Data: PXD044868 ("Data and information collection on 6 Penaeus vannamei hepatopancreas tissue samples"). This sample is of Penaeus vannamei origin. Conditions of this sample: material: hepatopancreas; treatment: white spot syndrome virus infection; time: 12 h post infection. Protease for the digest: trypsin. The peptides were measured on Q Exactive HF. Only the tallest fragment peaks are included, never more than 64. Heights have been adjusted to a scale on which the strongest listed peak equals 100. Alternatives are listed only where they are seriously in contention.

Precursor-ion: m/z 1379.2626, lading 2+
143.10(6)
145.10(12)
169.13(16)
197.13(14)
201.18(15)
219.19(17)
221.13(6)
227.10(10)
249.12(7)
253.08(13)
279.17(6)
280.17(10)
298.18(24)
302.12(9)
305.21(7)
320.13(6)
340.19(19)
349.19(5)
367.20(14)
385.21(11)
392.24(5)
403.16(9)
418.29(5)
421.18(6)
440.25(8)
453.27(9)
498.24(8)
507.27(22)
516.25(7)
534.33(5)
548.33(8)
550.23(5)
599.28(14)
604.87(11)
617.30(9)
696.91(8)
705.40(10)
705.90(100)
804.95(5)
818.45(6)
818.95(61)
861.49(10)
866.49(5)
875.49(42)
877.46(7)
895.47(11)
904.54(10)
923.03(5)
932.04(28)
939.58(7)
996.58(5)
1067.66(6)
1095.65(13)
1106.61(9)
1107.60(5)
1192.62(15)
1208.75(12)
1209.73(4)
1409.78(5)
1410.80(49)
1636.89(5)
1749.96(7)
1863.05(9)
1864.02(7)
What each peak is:
- 279.17: y2
- 895.47: y8
- 392.24: b1
- 507.27: b2
- 939.58: b3
- 996.58: b4
- 1095.65: b5
- 1208.75: b6
- 1410.80: b8
- 1636.89: b10
- 818.95: b10^2
- 1749.96: b11
- 875.49: b11^2
- 1863.05: b12
- 932.04: b12^2
- 877.46: y8-H2O
- 866.49: b11-H2O^2
- 923.03: b12-H2O^2
- 1067.66: a5
- 280.17: internal PVT-H2O
- 298.18: internal PVT
- 302.12: internal TSM-H2O
- 320.13: internal TSM
- 340.19: internal PEL
- 385.21: internal PVTS
- 421.18: internal TSMT
- 453.27: internal PELL
- 516.25: internal PVTSM
- 617.30: internal PVTSMT
Best match: [iTRAQ8plex]-SDK[iTRAQ8plex]GVISDPELLPVTSMTFL (confidence 0.99)
Calculated mass: 2756.5131 Da; Precursor error: -0.9 ppm; Share of listed intensity explained: 50%; Backbone bonds with an ion: 11 of 19; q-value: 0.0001; Species: Penaeus vannamei; Observed mass: 2756.511 Da